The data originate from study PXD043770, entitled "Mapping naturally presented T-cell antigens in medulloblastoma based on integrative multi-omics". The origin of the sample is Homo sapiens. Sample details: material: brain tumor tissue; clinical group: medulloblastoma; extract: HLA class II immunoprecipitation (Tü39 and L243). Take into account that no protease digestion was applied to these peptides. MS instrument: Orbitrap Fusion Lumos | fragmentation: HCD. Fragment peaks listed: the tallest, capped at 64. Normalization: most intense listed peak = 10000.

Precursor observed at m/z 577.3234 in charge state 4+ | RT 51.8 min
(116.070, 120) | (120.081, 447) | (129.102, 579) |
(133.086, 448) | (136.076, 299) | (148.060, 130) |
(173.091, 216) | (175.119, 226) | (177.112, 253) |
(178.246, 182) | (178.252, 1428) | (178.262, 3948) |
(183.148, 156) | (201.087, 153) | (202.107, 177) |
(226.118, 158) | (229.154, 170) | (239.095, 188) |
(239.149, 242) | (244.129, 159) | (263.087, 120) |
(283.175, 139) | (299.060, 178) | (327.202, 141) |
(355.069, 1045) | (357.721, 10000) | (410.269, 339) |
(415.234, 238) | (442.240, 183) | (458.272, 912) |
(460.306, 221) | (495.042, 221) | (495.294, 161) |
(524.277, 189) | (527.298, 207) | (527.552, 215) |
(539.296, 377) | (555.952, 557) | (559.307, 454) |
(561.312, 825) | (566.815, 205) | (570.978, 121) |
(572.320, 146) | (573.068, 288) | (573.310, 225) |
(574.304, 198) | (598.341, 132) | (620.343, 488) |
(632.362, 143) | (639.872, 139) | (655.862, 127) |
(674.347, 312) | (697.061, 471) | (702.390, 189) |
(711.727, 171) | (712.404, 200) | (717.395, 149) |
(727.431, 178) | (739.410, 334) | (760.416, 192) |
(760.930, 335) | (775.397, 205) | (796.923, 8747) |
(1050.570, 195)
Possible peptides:
1) AEELRQRLAPLAEDVRGNLR (highly likely)
Mods: none
Elemental formula: C97H168N34O31
Monoisotopic mass: 2305.2615 Da
Precursor error: +1.3 ppm
Share of listed intensity explained: 55%
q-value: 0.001
Source protein: Apolipoprotein A-IV (APOA4, P06727)
Location: 260-279
Peak annotations: 357.721 y6^2 | 796.923 b14^2 | 620.343 y11^2 | 739.410 b13^2 | 573.068 p-17^4 | 415.234 y7^2 | 175.119 y1 | 495.042 y17^4 | 173.091 a2 | 527.552 y18^4+i | 527.298 y18^4 | 712.404 y13^2 | 1050.570 b9-17 | 442.240 b7^2 | 495.294 y17^4+i | 201.087 b2 | 598.341 y5-17 | 655.862 y12^2